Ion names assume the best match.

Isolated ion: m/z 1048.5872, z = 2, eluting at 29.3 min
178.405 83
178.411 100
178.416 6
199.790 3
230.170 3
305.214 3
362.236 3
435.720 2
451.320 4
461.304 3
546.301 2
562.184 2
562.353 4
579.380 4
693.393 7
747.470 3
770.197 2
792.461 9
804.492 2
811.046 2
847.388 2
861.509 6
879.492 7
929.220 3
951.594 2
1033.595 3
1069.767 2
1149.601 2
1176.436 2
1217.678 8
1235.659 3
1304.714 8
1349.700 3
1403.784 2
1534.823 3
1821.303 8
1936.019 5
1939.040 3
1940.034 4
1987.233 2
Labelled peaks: y(1) +K[+304.2071] at 451.320 | y(2) +Q at 579.380 | y(4) +PA at 747.470 | y(5) +G at 804.492 | y(6) +G at 861.509 | y(8) +TA at 1033.595 | y(10) +PS at 1217.678 | y(11) +S at 1304.714 | y(12) +V at 1403.784 | y(13) +M at 1534.823 | b(1) +[+304.2071]-G at 362.236 | b(2) +V at 461.304 | b(3) +T at 562.353 | b(4) +M at 693.393 | b(5) +V at 792.461 | b(6) +S at 879.492 | b(10) at 1235.659 | b(12) +GG at 1349.700 | whole tag at 305.214
First choice: [+304.2071]-GVTMVSPSTAGGPAQK[+304.2071]
Match confidence: very high, 99%
Formula: C78[13C]14H156N20[15N]4O28S | Theoretical neutral mass: 2095.1593 Da | Mass error: +0.3 ppm | Intensity explained: 26% | Bond coverage: 12 of 15 | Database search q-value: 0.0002 | Protein match: E3 ubiquitin-protein ligase SH3RF1 (SH3RF1, Q7Z6J0) | Location: 527-542 | Neutral mass: 2095.160 Da

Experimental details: Taxon: Homo sapiens. Experimental condition: strain: HCT116; material: cell lysate; extract: soluble fraction after 48-58 °C heat gradient; multiplexed treatments: water control, O-acetyl-ADP-ribose, ADP-ribose, nicotinamide, NAD, AMP (1 mM each). Digest: trypsin. Acquisition: HCD on Orbitrap Fusion Lumos.